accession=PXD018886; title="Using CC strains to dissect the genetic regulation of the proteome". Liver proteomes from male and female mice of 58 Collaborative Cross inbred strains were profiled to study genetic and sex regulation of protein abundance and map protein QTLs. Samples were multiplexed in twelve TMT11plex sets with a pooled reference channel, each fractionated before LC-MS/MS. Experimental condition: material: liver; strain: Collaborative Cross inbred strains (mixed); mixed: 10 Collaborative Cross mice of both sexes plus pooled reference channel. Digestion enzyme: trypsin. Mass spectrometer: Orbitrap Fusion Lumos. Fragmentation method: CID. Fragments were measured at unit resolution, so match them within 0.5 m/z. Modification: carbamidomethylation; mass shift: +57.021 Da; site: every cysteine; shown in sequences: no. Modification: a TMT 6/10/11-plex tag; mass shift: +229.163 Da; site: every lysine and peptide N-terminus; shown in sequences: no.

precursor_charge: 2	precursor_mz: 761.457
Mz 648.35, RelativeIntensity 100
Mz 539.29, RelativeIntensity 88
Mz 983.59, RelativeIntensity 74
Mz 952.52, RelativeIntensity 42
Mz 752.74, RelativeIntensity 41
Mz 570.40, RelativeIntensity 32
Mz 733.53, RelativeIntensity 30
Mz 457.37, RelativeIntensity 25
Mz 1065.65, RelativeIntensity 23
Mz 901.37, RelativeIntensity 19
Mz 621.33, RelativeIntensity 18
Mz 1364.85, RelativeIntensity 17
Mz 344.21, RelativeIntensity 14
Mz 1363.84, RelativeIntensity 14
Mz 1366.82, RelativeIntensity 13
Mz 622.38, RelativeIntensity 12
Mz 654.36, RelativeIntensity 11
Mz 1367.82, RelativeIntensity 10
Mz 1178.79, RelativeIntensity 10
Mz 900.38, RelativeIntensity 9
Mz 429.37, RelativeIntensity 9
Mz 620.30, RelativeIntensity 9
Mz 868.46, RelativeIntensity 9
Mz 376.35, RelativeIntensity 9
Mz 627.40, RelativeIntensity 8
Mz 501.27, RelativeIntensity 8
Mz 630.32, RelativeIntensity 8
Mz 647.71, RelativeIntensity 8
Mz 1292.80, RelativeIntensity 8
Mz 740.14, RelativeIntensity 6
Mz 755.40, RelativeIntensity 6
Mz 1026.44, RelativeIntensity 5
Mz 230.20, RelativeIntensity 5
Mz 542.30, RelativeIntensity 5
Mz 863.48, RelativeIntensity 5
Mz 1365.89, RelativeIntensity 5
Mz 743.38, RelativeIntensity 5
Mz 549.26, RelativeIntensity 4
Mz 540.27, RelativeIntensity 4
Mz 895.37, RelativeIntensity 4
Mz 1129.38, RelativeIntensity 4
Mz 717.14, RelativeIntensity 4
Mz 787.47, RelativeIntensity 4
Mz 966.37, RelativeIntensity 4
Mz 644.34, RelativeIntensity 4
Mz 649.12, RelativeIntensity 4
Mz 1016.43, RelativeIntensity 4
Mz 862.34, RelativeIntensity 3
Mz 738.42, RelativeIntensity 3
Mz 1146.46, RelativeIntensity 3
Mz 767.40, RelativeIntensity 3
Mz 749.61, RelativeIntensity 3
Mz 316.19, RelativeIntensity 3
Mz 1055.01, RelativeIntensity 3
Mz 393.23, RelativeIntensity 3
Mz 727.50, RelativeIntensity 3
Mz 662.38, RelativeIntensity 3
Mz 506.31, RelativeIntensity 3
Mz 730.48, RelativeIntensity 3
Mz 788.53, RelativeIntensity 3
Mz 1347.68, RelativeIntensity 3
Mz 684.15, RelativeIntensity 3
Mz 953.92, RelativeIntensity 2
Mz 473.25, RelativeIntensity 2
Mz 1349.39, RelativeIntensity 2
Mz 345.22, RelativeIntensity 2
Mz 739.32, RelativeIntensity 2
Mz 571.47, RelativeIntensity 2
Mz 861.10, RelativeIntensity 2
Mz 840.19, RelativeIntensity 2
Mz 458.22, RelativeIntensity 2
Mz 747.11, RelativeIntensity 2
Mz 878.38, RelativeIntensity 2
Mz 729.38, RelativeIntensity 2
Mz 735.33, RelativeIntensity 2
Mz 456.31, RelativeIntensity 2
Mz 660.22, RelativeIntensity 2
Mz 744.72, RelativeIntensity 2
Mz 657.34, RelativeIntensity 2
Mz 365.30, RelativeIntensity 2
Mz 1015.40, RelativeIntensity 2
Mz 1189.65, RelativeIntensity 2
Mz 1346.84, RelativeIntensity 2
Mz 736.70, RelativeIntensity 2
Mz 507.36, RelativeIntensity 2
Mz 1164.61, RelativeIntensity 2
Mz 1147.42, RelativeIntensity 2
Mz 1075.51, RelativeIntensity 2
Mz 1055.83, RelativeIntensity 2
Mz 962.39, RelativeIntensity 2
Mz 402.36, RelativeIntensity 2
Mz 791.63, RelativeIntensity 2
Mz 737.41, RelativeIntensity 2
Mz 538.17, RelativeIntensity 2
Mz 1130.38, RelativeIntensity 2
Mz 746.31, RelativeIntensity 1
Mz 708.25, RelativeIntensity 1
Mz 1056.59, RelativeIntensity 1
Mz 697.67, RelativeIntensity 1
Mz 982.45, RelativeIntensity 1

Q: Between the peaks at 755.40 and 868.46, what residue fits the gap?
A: The interval measures 113.06 and matches leucine or isoleucine (L/I), residue mass 113.08.

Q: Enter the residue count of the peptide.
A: Length: 9 residues.

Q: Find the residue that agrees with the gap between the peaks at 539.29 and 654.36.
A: The gap comes to 115.07. The residue that fits is aspartate (D), residue mass 115.03.

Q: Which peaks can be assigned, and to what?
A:
316.19  a1
344.21  b1
376.35  y1
429.37  a2
457.37  b2
458.22  b2 M+1
539.29  y2
540.27  y2 M+1
542.30  a3
570.40  b3
571.47  b3 M+1
627.40  b4
654.36  y3
727.50  a5
737.41  b5-H2O
738.42  b5-NH3
752.74  p-H2O^2
755.40  b5
767.40  y4
868.46  b6
952.52  y6
983.59  b7
1065.65  y7
1178.79  y8

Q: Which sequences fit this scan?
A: NLIGQLDYK
How sure: very strong, 99%

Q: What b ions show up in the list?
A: b1, b2, b3, b4, b5, b6 and b7.

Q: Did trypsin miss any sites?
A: None.